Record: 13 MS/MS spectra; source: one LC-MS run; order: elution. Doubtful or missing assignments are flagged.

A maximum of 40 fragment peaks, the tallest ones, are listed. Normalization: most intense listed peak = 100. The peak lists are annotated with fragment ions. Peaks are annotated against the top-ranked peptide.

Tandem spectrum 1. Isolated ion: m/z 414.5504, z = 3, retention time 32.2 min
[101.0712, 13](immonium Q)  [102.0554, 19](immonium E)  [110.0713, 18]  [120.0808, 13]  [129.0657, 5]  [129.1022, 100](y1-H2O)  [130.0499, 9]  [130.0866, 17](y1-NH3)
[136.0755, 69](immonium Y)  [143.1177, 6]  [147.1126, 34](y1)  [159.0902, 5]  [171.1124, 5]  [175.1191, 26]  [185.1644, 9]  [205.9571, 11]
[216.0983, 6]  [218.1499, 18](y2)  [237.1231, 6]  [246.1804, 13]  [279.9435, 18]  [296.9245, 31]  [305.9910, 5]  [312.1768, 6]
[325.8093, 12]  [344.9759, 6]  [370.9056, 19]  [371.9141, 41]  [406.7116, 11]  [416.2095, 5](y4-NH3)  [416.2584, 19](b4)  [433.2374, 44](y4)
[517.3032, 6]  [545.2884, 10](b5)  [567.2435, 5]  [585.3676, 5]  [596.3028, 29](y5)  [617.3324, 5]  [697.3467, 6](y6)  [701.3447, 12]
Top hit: KLSSETYSQAK (0.99)
Calculated mass: 1240.6299 Da
Error: -0.5 ppm
Bond coverage: 6 of 10
From protein: RNA cytosine C(5)-methyltransferase NSUN2 (NSUN2, Q08J23)
Observed mass: 1240.629 Da

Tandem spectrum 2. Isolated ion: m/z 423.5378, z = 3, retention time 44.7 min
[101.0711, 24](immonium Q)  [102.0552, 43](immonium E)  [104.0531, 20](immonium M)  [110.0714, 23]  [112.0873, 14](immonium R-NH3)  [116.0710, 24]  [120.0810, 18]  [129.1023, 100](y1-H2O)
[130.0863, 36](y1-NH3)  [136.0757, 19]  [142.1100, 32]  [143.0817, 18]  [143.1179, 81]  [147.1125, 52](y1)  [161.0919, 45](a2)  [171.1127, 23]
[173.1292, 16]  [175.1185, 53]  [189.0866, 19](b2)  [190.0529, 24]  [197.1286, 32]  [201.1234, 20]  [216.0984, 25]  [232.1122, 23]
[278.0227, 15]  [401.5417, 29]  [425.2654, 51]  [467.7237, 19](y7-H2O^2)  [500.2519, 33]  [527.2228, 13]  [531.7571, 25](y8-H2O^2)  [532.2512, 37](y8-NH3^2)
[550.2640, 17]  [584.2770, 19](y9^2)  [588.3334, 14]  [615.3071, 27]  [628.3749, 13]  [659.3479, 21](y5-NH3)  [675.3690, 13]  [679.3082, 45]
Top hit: TSQEM[+15.9949]EMLRK (0.55); or TSQEMEM[+15.9949]LRK (0.35)
The fragments leave the site open.
From protein: Kinesin-like protein KIF15 (KIF15, Q9NS87)
Observed mass: 1267.592 Da

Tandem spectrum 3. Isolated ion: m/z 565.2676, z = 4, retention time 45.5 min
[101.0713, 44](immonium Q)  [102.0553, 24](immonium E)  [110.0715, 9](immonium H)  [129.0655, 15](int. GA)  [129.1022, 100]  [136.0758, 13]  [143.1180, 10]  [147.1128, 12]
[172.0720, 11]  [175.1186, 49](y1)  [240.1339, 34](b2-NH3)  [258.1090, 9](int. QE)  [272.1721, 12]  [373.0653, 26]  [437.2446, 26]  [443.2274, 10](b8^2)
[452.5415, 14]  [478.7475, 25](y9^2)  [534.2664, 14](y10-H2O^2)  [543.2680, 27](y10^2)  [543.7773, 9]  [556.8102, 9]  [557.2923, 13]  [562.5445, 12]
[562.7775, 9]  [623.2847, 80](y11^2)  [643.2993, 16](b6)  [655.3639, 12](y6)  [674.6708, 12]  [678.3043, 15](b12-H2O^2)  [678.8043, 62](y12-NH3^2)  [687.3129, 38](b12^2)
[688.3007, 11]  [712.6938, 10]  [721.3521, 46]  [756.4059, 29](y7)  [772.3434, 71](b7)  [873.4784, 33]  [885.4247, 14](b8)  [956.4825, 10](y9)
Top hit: KQEEGAEIQC[+57.0215]EAETGGTHKR (0.99)
Calculated mass: 2257.0393 Da
Error: +0.9 ppm
Bond coverage: 10 of 19
From protein: Transcription termination factor 2 (TTF2, Q9UNY4)
Observed mass: 2257.041 Da

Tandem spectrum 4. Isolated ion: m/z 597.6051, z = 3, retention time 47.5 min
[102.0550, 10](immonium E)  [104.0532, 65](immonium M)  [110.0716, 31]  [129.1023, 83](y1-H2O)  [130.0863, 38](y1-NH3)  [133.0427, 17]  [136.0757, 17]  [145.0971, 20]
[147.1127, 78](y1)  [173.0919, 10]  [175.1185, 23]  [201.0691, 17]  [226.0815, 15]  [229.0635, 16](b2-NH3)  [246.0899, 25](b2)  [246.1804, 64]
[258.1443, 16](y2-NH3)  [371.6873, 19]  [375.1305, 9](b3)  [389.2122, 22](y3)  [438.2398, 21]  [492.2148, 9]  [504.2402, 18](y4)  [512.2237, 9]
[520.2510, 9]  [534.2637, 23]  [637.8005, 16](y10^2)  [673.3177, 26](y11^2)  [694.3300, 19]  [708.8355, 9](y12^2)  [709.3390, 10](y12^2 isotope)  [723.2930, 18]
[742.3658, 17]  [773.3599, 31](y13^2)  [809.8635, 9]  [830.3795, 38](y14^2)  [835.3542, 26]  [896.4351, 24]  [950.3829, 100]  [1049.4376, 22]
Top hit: MNEAAEEDRQLN[+0.9840]NQK (0.95)
Calculated mass: 1789.7901 Da
Error: +1.9 ppm
Bond coverage: 8 of 14
From protein: Protein IWS1 homolog (IWS1, Q96ST2)
Observed mass: 1789.793 Da

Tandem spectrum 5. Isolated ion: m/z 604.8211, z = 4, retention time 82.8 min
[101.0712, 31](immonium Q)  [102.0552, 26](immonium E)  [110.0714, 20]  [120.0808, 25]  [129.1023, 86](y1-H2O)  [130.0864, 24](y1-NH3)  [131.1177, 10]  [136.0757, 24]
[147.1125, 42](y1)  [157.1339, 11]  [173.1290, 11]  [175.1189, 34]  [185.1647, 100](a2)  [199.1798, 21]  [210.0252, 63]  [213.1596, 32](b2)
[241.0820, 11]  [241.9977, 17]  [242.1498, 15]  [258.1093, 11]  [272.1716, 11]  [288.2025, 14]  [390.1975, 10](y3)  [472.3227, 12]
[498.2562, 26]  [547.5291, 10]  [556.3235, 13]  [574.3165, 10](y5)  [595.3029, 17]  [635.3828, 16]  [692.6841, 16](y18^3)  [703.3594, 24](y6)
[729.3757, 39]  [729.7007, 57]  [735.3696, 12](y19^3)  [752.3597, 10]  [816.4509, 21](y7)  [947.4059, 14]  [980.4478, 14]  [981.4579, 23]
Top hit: VLQEESQNKEISSKIEALNEK (0.90)
Calculated mass: 2415.2493 Da
Error: +2.5 ppm
Bond coverage: 7 of 20
From protein: Spectrin alpha chain, erythrocytic 1 (SPTA1, P02549)
Observed mass: 2415.255 Da

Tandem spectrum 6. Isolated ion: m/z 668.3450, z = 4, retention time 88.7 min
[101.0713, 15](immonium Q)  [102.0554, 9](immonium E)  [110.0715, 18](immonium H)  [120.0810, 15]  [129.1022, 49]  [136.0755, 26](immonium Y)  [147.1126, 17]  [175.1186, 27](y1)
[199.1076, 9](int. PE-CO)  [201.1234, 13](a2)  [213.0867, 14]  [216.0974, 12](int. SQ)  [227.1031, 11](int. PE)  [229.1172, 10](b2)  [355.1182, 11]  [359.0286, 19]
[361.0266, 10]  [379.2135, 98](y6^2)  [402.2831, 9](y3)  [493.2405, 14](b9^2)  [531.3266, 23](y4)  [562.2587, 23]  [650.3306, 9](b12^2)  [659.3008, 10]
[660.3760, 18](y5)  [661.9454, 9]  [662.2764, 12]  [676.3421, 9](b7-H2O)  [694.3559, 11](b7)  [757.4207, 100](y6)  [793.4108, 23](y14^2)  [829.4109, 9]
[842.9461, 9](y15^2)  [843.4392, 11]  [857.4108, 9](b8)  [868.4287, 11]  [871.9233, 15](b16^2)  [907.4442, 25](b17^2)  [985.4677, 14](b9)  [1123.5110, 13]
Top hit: LDAGHTVYQVSQAEKDAVPEEVKR as its M+1 isotope (0.90)
Calculated mass: 2668.3457 Da
Bond coverage: 13 of 23
From protein: von Willebrand factor A domain-containing protein 8 (VWA8, A3KMH1)
Observed mass: 2669.351 Da (M+1 peak)

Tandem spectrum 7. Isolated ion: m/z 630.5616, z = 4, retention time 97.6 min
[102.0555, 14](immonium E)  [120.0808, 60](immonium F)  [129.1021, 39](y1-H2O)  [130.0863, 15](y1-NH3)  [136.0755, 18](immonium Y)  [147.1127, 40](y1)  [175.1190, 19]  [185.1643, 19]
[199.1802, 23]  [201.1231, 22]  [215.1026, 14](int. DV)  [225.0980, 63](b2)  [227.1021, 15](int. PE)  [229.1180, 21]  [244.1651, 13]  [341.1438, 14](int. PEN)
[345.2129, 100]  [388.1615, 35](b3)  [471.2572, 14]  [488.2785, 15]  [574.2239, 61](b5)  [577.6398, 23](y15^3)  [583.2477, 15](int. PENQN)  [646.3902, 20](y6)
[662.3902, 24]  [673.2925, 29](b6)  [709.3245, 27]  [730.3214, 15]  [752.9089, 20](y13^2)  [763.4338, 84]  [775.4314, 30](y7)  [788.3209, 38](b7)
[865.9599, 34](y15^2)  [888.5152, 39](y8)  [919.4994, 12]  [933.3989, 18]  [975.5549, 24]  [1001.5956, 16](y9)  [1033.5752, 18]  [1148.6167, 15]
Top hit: SHYADVDPENQNFLLESNLGKK as its M+1 isotope (0.90)
Calculated mass: 2517.2136 Da
Bond coverage: 11 of 21
From protein: Sodium-coupled neutral amino acid symporter 2 (SLC38A2, Q96QD8)
Observed mass: 2518.217 Da (M+1 peak)

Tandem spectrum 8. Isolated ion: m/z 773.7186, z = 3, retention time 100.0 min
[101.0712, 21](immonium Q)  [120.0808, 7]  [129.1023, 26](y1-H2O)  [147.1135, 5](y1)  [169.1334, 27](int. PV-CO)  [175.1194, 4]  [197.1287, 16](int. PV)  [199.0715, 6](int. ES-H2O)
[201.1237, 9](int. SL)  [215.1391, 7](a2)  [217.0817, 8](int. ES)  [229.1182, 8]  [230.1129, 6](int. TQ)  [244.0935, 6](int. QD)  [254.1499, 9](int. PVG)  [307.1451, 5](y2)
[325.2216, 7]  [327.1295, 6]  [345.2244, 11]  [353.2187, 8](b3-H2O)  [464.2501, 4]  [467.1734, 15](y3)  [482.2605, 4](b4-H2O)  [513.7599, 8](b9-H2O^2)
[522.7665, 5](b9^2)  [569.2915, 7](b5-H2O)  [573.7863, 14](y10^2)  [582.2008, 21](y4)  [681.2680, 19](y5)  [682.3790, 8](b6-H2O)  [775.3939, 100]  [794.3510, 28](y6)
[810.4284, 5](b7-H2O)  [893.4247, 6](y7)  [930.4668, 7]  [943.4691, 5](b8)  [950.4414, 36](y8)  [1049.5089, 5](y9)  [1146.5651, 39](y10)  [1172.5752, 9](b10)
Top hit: ELKESLQDTQPVGVLVDC[+57.0215]C[+57.0215]K as its M+1 isotope (0.90)
Calculated mass: 2317.1294 Da
Bond coverage: 12 of 19
From protein: RNA cytidine acetyltransferase (NAT10, Q9H0A0)
Observed mass: 2318.134 Da (M+1 peak)

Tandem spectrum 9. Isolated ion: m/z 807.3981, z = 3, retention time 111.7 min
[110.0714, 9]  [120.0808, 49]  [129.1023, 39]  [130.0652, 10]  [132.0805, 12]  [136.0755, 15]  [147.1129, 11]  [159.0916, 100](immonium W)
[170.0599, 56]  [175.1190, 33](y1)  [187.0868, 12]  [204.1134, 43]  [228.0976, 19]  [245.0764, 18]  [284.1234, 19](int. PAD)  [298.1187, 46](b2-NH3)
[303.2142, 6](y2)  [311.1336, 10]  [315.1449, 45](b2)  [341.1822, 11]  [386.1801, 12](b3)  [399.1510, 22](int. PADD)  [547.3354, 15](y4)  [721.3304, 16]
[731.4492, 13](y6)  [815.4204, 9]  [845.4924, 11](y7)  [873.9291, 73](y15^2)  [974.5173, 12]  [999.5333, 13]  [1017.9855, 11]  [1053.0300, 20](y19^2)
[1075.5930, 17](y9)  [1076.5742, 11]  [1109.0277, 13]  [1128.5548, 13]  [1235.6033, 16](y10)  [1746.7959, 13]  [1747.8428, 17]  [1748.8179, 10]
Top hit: WQASSLPADDLC[+57.0215]TENAIMLKR as its M+1 isotope (0.90)
Calculated mass: 2418.1672 Da
Bond coverage: 10 of 20
From protein: Cytoplasmic dynein 1 heavy chain 1 (DYNC1H1, Q14204)
Observed mass: 2419.172 Da (M+1 peak)

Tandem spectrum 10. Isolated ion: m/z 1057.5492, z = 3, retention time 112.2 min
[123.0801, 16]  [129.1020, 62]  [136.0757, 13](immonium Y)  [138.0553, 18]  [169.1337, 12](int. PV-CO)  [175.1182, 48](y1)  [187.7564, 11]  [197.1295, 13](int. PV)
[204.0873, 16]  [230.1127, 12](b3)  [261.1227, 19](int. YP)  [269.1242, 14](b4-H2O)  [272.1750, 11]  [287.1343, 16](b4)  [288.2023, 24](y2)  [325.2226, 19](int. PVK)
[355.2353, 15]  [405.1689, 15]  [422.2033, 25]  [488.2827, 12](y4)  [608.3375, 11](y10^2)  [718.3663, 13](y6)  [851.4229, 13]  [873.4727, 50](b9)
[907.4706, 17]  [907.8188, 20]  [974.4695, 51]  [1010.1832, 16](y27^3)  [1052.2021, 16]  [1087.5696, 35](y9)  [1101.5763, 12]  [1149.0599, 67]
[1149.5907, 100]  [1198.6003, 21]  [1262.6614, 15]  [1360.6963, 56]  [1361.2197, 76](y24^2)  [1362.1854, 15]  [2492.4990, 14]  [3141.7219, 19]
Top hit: AASGYPVKVPLEVQ[+0.9840]EADEAKLQQTEAELR (0.85)
Calculated mass: 3169.6143 Da
Error: +3.6 ppm
Bond coverage: 11 of 28
From protein: Valine--tRNA ligase (VARS1, P26640)
Observed mass: 3169.626 Da

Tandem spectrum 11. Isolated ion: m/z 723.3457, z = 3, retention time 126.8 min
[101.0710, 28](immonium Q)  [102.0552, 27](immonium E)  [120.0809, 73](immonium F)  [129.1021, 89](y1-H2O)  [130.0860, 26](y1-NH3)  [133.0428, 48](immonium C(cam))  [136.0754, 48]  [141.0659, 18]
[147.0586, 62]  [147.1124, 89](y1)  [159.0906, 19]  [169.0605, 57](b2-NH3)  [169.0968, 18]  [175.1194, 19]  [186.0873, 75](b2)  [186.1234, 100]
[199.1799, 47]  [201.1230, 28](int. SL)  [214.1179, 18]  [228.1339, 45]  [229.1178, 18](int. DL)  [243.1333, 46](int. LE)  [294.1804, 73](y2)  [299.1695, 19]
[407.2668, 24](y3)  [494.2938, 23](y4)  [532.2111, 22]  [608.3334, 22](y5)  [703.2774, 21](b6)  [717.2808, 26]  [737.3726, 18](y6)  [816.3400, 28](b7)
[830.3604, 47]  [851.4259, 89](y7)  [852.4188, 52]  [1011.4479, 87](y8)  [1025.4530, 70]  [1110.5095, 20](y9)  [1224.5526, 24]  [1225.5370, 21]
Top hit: GQC[+57.0215]DLELIKVC[+57.0215]NENSLFK as its M+1 isotope (0.90)
Calculated mass: 2166.0449 Da
Bond coverage: 12 of 17
From protein: Clathrin heavy chain 2 (CLTCL1, P53675)
Observed mass: 2167.015 Da (M+1 peak)

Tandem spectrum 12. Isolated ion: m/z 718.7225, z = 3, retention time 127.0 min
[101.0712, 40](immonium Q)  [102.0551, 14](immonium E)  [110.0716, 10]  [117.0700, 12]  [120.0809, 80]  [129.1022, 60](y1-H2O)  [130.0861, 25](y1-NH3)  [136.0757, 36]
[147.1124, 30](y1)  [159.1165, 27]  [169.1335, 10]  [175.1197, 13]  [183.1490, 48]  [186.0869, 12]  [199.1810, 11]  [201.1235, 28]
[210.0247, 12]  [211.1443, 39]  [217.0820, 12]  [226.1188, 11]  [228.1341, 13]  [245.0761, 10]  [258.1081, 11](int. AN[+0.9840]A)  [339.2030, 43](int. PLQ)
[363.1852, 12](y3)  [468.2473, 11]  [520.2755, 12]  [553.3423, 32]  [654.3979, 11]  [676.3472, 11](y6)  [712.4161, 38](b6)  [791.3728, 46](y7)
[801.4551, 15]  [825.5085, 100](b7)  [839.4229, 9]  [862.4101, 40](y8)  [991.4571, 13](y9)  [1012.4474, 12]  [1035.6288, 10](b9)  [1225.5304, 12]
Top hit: KLELDILPLQEAN[+0.9840]AELSEK (0.99)
Calculated mass: 2153.1467 Da
Error: -0.5 ppm
Bond coverage: 9 of 18
From protein: Nucleoprotein TPR (TPR, P12270)
Observed mass: 2153.146 Da

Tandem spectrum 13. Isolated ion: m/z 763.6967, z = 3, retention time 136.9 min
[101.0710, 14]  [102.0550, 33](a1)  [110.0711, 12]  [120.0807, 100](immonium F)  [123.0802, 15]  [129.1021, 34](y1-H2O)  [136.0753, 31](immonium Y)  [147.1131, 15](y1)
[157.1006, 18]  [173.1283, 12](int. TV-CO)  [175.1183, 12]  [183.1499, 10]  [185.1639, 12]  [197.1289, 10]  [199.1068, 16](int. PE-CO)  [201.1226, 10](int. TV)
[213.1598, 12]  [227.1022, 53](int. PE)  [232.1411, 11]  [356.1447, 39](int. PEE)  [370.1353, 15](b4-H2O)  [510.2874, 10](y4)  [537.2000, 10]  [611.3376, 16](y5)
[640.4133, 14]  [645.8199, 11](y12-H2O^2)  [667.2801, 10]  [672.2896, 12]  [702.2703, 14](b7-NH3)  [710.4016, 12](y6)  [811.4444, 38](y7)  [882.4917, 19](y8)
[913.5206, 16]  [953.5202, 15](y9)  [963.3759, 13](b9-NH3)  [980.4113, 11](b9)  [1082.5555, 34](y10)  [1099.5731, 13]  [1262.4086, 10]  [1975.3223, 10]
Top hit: EGNSPSFFNPEEAATVTSYLK as its M+1 isotope (0.90)
Calculated mass: 2287.0645 Da
Bond coverage: 9 of 20
From protein: Helicase MOV-10 (MOV10, Q9HCE1)
Observed mass: 2288.068 Da (M+1 peak)

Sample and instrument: The biological material was derived from Homo sapiens. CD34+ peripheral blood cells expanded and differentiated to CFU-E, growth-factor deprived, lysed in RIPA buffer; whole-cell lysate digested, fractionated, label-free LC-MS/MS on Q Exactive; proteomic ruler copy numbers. Conditions of this sample: strain: primary erythroid progenitor (CFU-E) cells; material: whole cell lysate; clinical group: healthy donor; treatment: unstimulated, growth factor deprived; method: label-free LC-MS/MS, Q Exactive. Peptides were produced with trypsin as the protease. Ions fragmented via HCD.